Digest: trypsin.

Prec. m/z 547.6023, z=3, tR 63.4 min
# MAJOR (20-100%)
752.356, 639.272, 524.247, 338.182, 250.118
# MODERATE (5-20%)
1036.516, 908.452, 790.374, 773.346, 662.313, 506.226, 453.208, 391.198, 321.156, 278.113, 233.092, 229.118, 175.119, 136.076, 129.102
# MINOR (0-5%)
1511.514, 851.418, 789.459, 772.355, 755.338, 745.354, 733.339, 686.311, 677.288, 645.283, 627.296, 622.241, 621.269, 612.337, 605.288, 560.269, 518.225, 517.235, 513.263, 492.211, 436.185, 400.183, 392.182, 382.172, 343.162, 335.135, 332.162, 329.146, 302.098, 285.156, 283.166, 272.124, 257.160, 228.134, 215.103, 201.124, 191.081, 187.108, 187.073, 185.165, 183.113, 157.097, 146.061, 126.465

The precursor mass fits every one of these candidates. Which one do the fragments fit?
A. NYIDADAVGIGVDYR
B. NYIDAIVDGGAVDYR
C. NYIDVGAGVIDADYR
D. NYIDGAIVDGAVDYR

Selected: C, NYIDVGAGVIDADYR. Matches (b and y ions) = 6 for A, 6 for B, 16 for C and 6 for D.

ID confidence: 0.99
Assigned peaks: 129.102 (int VG-CO), 136.076 (imm(Y)), 157.097 (int VG), 175.119 (y1), 187.073 (int DA), 187.108 (int DV-CO), 201.124 (int ID-CO), 215.103 (int DV), 228.134 (int VGA), 229.118 (int ID), 250.118 (a2), 272.124 (int DVG), 278.113 (b2), 285.156 (int VGAG), 302.098 (int DAD), 321.156 (y2-NH3), 338.182 (y2), 343.162 (int DVGA), 391.198 (b3), 392.182 (int YID), 436.185 (y3-NH3), 453.208 (y3), 506.226 (b4), 524.247 (y4), 605.288 (b5), 621.269 (y5-H2O), 622.241 (y5-NH3), 639.272 (y5), 645.283 (b6-NH3), 662.313 (b6), 733.339 (b7), 752.356 (y6), 772.355 (b8-H2O), 773.346 (b8-NH3), 790.374 (b8), 851.418 (y7), 908.452 (y8), 1036.516 (y10)